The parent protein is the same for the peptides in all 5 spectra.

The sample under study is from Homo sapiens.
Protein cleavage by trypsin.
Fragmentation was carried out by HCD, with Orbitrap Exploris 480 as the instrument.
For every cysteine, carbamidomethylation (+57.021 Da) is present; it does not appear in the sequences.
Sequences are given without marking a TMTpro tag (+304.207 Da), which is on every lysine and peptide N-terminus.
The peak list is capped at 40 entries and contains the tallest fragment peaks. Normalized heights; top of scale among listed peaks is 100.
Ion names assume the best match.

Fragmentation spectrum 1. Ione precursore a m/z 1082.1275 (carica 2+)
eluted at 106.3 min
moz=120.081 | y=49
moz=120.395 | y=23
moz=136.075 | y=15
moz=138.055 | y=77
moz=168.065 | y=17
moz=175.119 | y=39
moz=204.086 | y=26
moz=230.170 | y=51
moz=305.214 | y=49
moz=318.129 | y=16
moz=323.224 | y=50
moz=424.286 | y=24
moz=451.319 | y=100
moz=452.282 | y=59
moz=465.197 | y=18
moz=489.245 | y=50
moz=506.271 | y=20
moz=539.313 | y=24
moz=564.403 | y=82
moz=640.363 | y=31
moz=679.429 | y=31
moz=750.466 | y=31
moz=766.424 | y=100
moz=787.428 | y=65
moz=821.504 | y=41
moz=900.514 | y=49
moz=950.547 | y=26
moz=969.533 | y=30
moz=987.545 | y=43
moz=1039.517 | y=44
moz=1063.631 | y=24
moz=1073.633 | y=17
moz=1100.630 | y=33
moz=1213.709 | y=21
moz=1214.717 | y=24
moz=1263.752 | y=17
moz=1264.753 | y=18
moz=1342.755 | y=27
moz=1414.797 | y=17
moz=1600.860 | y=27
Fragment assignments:
  120.081 imm(F)
  305.214 intact tag
  424.286 a1
  451.319 y1
  452.282 b1
  539.313 b2
  564.403 y2
  640.363 b3
  679.429 y3
  750.466 y4
  787.428 b4
  821.504 y5
  900.514 b5
  950.547 y6
  969.533 b6-H2O
  987.545 b6
  1063.631 y7
  1100.630 b7
  1213.709 b8
  1214.717 b8 13C
  1263.752 y9
  1264.753 y9 13C
  1342.755 b9
Peptide call: FSTFLSLLEAADLK (firm, 99%)

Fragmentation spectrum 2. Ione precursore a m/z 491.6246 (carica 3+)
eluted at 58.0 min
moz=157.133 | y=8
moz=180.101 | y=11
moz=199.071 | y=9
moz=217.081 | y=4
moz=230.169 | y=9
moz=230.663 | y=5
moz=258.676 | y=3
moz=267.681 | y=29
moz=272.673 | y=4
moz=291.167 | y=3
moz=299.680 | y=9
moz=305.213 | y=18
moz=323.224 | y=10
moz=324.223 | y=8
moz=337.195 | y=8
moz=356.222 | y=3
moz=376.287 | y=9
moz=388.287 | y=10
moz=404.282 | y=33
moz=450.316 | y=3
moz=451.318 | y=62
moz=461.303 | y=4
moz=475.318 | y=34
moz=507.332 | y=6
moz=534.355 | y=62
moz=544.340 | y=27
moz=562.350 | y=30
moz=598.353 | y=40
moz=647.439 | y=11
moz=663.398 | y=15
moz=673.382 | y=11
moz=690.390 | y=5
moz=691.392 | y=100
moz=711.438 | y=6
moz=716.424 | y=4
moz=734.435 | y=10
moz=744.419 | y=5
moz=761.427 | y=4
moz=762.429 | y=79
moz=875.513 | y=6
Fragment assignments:
  199.071 internal SE-H2O
  217.081 internal SE
  267.681 y2-CH4SO²⁺
  291.167 y2-NH3²⁺
  299.680 y2²⁺
  305.213 intact tag
  324.223 y3-CH4SO²⁺
  356.222 y3²⁺
  376.287 a1
  404.282 b1
  451.318 y1
  475.318 b2
  534.355 a3
  544.340 b3-H2O
  562.350 b3
  598.353 y2
  647.439 y3-CH4SO
  663.398 a4
  673.382 b4-H2O
  691.392 b4
  711.438 y3
  734.435 a5
  744.419 b5-H2O
  762.429 b5
  875.513 b6
Peptide call: VASEALM[Oxidation]K (firm, 99%)

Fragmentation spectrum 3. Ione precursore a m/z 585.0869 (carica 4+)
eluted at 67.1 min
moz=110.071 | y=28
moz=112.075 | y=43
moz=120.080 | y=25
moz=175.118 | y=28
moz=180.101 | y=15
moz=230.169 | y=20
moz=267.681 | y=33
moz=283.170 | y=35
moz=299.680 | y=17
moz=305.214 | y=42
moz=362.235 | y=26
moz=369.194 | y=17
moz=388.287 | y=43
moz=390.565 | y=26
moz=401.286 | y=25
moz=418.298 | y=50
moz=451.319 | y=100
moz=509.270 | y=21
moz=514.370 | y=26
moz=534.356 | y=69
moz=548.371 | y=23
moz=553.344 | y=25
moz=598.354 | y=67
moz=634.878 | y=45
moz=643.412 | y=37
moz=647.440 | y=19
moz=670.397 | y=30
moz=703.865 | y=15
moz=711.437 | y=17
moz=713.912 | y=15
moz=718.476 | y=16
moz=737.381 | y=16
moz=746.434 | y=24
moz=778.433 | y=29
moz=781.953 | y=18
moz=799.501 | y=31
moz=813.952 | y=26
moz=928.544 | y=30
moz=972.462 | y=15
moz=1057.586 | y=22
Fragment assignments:
  267.681 y2-CH4SO²⁺
  299.680 y2²⁺
  305.214 intact tag
  418.298 b1
  451.319 y1
  534.356 y2-CH4SO
  598.354 y2
  634.878 b6²⁺
  647.440 y3-CH4SO
  670.397 b7²⁺
  711.437 y3
  713.912 b8²⁺
  718.476 y4-CH4SO
  737.381 b4
  778.433 b9²⁺
  813.952 b10²⁺
Peptide call: IM[Oxidation]GDKVASEALM[Oxidation]K (firm, 99%)

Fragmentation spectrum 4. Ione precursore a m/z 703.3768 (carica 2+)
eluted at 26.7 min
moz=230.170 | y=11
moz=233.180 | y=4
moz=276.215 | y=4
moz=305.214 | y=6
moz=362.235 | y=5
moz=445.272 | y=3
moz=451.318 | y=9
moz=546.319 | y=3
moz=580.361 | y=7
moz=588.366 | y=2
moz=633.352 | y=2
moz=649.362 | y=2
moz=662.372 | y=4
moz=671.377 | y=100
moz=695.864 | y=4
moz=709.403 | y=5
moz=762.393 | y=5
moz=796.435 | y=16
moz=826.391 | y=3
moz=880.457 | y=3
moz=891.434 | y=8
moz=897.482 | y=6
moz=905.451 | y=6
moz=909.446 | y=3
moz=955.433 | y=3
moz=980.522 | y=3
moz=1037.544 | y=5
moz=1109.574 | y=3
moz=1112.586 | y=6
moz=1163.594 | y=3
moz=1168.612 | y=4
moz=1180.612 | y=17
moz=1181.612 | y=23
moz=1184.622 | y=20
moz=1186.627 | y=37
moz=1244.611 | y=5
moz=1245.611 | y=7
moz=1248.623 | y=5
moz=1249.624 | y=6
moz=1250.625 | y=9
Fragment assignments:
  305.214 intact tag
  362.235 b1
  445.272 b2-CH4SO
  451.318 y1
  546.319 b3-CH4SO
  580.361 y2
  633.352 b4-CH4SO
  671.377 prec-CH4SO²⁺
  709.403 y3
  762.393 b5-CH4SO
  796.435 y4
  826.391 b5
  880.457 y5-NH3
  891.434 b6-CH4SO
  897.482 y5
  955.433 b6
  980.522 y6-CH4SO
Peptide call: GM[Oxidation]TSEEK (firm, 99%)

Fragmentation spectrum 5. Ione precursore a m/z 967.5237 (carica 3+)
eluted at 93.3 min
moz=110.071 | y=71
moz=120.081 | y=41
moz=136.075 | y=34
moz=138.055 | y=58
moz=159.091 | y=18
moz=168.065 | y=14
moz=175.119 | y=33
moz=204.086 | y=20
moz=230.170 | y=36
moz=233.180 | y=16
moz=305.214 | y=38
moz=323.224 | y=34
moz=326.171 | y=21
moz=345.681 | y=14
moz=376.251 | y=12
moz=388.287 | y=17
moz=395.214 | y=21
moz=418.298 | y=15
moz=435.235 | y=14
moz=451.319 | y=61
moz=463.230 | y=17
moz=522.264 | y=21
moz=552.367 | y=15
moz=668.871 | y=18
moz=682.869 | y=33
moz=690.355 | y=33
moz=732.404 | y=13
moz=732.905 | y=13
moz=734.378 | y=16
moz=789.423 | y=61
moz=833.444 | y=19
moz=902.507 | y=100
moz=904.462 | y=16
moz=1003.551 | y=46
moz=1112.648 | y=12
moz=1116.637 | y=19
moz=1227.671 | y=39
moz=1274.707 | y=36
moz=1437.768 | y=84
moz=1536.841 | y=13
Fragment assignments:
  110.071 imm(H)
  136.075 imm(Y)
  175.119 y1
  305.214 intact tag
  326.171 internal PID
  463.230 internal PIDH
  522.264 b2
  682.869 b10²⁺
  690.355 b4
  732.404 b11²⁺
  732.905 b11²⁺ 13C
  734.378 y7
  789.423 b5
  833.444 y8
  902.507 b6
  1003.551 y10
  1112.648 b8
  1116.637 y11
  1227.671 b9
  1274.707 y13
  1437.768 y14
  1536.841 y15
Peptide call: GCPAVLPIDHVYGTLGIVGATTTQR (firm, 99%)

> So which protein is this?
Periostin (POSTN, Q15063).

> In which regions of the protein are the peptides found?
GCPAVLPIDHVYGTLGIVGATTTQR (91-115), IMGDKVASEALMK (290-302), VASEALMK (295-302), FSTFLSLLEAADLK (509-522), GMTSEEK (543-549).

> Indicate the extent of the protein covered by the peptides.
7% of the protein: 59 of 836 residues.